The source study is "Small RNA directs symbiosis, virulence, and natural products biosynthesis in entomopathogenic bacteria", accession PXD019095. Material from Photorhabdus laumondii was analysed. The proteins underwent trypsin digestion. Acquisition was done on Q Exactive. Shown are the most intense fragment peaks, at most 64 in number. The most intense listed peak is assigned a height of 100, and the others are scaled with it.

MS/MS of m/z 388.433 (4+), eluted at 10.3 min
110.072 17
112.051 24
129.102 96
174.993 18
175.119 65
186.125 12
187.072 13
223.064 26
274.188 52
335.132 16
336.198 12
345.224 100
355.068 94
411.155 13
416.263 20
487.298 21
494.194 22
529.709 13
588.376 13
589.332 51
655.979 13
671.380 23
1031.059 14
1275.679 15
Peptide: NGTHADHM(ox)PSAAAVR (strong)
Mods: oxidation on M8
Explained intensity: 43%
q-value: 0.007
Source protein: Killer protein of pyocin s3 (GPY51_13220, A0A6L9JLV3)
Organism: Photorhabdus laumondii
Order taken from the database: N1-M8, P9-S10
Explained peaks:
110.072 17 imm. H
112.051 24 ?
129.102 96 ?
174.993 18 ?
175.119 65 y1
186.125 12 ?
187.072 13 internal AD
223.064 26 ?
274.188 52 y2
335.132 16 ?
336.198 12 y7++
345.224 100 y3
355.068 94 ?
411.155 13 ?
416.263 20 y4
487.298 21 y5
494.194 22 ?
529.709 13 ?
588.376 13 ?
589.332 51 ?
655.979 13 ?
671.380 23 y7
1031.059 14 ?
1275.679 15 ?